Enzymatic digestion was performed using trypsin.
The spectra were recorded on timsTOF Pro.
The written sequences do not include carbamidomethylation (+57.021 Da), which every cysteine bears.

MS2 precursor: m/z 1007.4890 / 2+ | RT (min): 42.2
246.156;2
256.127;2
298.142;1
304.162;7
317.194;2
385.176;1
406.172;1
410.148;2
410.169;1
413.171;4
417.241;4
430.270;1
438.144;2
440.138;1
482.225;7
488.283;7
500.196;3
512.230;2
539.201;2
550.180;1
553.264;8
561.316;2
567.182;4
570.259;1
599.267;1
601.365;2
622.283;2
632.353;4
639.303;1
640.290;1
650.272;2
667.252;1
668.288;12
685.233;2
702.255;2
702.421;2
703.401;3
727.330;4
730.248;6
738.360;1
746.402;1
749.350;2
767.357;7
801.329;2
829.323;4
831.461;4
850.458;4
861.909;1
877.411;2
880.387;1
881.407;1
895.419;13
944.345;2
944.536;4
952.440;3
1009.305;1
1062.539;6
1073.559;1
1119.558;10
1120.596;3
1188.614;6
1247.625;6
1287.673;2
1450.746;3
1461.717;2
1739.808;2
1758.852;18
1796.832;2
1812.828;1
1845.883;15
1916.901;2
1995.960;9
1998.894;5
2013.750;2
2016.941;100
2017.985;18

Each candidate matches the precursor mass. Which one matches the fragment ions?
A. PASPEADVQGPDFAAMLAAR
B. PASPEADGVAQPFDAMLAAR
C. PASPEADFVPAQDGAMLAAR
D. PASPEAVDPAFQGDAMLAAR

A, namely PASPEADVQGPDFAAMLAAR. Matches (b and y ions) = 21 for A, 15 for B, 13 for C and 14 for D.

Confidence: 0.99
Fragment ions: 246.156: y2; 317.194: y3; 430.270: y4; 561.316: y5; 632.353: y6; 703.401: y7; 850.458: y8; 1062.539: y10; 1119.558: y11; 1247.625: y12; 1461.717: y14; 1758.852: y17; 1845.883: y18; 1916.901: y19; 256.127: b3; 482.225: b5; 553.264: b6; 668.288: b7; 767.357: b8; 895.419: b9; 952.440: b10; 650.272: b7-H2O; 749.350: b8-H2O; 877.411: b9-H2O; 640.290: a7; 298.142: internal PEA